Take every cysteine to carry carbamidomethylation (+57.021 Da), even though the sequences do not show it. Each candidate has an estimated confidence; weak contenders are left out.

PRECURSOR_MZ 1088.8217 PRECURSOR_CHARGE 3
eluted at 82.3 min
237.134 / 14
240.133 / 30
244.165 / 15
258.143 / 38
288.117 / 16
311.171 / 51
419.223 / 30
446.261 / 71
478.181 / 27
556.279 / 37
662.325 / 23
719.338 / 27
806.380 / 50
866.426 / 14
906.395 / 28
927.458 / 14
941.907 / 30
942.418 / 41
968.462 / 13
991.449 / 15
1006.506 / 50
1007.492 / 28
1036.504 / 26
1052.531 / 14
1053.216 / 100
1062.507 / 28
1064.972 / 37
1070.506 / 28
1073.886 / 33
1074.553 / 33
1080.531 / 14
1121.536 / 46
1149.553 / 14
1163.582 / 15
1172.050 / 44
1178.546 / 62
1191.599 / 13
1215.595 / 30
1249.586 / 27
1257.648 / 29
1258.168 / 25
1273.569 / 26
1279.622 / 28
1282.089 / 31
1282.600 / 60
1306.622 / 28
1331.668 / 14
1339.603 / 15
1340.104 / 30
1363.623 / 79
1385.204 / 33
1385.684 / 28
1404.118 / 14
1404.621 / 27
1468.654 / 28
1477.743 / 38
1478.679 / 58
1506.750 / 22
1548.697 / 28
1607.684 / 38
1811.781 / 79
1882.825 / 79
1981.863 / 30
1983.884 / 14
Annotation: 240.133 b3-H2O | 258.143 b3 | 288.117 internal SAE | 311.171 b4-H2O | 419.223 y4 | 556.279 y5 | 719.338 y6 | 806.380 y7 | 906.395 y18^2 | 941.907 y19^2 | 991.449 y20^2 | 1006.506 y9 | 1064.972 y21^2 | 1121.536 y10 | 1172.050 y23^2 | 1178.546 y11 | 1249.586 y12 | 1273.569 y25-NH3^2 | 1282.089 y25^2 | 1282.600 y25^2 13C | 1306.622 y13 | 1339.603 y26^2 | 1340.104 y26^2 13C | 1363.623 y14 | 1404.118 y27^2 | 1404.621 y27^2 13C | 1468.654 y28^2 | 1478.679 y15 | 1607.684 y16 | 1811.781 y18 | 1882.825 y19 | 1981.863 y20
Peptide call: AVSAEEDGYTLFVAGFEDGGAGDSLSYHSGQK - 99%
PTMs: none; Formula: C142H206N36O53; Protein match: Microfibril-associated glycoprotein 4 (MFAP4, P55083); Residues: 153-184; Observed mass: 3263.443 Da; Order not fixed by the main ion series: A1-S3, G8-Y9, T10-L11, G15-F16, S24-L25, S29-K32

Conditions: Sample species: Homo sapiens. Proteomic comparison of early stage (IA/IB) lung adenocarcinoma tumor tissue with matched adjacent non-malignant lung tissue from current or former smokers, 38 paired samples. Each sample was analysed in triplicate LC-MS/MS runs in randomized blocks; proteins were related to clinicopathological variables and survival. Recorded for this sample: material: lung tissue; clinical group: lung adenocarcinoma tumor; method: nanoLC-MS/MS, Q Exactive Plus, data-dependent, label-free. Method used for fragmentation: HCD.